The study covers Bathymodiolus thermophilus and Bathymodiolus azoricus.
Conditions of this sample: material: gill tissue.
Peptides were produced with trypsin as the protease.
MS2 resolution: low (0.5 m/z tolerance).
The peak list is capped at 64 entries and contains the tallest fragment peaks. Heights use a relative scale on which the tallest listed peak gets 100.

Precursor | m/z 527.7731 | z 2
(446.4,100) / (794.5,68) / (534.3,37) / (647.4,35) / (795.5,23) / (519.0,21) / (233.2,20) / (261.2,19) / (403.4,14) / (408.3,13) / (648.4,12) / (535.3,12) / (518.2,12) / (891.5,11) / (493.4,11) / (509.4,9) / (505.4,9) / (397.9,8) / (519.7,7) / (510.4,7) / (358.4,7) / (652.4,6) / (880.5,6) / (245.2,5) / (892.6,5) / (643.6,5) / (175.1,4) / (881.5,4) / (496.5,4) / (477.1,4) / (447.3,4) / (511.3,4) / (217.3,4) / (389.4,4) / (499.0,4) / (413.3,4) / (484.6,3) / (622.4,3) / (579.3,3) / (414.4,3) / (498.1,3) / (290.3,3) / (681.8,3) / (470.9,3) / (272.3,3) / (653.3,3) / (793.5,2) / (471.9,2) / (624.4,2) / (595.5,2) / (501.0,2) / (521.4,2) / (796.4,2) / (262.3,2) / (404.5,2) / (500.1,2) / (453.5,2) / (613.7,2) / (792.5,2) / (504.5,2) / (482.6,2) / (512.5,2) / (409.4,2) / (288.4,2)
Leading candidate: YPFLMIDR
Chance of being right: 99%
Lower-ranked matches: none found
Precursor mass error: -0.1 ppm
Explained intensity: 76%
Order taken from the database: none
Fragment annotation: 175.1: y1 +R | 290.3: y2 +D | 403.4: y3 +I | 534.3: y4 +M | 647.4: y5 +L | 794.5: y6 +F | 397.9: y6++ | 891.5: y7 +P | 446.4: y7++ | 261.2: b2 +YP | 408.3: b3 +F | 521.4: b4 +L | 652.4: b5 +M | 880.5: b7 +ID | 233.2: a2 | 493.4: a4 | 624.4: a5 | 519.0: precursor-H2O++ | 404.5: y3 isotope | 409.4: b3 isotope | 535.3: y4 isotope | 648.4: y5 isotope | 653.3: b5 isotope | 795.5: y6 isotope | 881.5: b7 isotope | 892.6: y7 isotope